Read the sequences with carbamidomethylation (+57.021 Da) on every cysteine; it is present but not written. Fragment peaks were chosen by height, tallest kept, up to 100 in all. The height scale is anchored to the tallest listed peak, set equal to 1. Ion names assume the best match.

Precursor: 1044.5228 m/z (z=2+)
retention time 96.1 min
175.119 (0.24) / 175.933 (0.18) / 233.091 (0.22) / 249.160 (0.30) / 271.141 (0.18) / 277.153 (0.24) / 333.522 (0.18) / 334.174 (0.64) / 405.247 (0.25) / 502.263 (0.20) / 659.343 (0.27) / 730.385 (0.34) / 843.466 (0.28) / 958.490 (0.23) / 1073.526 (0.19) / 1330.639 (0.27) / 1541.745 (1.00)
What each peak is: 175.12 (y1 +R), 659.34 (y6), 730.39 (y7 +A), 843.47 (y8 +I), 958.49 (y9 +D), 1073.53 (y10 +D), 1330.64 (y13 +GSL), 1541.75 (y15 +PN), 277.15 (b2 +YL), 334.17 (b3 +G), 249.16 (a2), 271.14 (int. GVN)
Leading candidate: YLGVNPNGSLDDIAGLANER
Conf.: confident, 99%
Could also be: none
Calculated mass: 2087.0283 Da
Precursor mass error: +1.3 ppm
Explained intensity: 80%
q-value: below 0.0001
Neutral mass: 2087.031 Da
Order taken from the database: Y1-L2, V4-N5, P6-N7, G8-L10, G15-E19

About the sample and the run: The sample was prepared from Microbacterium sp. LEw-1055. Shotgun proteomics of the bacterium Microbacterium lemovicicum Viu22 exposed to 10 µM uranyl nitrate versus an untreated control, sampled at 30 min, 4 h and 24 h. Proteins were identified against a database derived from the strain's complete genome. Proteolysis: trypsin. The instrument in this experiment was Q Exactive HF.